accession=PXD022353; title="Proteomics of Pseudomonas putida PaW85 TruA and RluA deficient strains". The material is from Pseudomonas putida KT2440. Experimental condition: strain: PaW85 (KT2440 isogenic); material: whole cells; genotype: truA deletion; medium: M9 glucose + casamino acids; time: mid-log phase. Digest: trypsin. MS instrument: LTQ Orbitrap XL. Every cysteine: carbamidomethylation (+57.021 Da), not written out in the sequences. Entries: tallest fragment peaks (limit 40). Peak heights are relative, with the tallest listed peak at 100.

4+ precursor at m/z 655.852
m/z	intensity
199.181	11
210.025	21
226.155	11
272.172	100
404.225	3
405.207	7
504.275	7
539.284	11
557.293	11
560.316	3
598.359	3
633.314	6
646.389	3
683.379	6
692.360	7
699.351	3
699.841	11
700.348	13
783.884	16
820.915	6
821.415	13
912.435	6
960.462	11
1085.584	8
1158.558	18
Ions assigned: y3 (405.207), y4 (504.275), y5 (633.314), b6 (692.360), b8 (912.435), y10 (1158.558)
Sequence: AIKYDTYGVLLPKPEVAEEVTER, probability 0.90
Modifications: none
Molecular formula: C119H190N28O38
Explained intensity: 17%
Bonds covered: 6 of 22
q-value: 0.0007
Protein match: Lipopolysaccharide export system permease protein LptF (PP_0982, Q88P71)
Protein's organism: Pseudomonas putida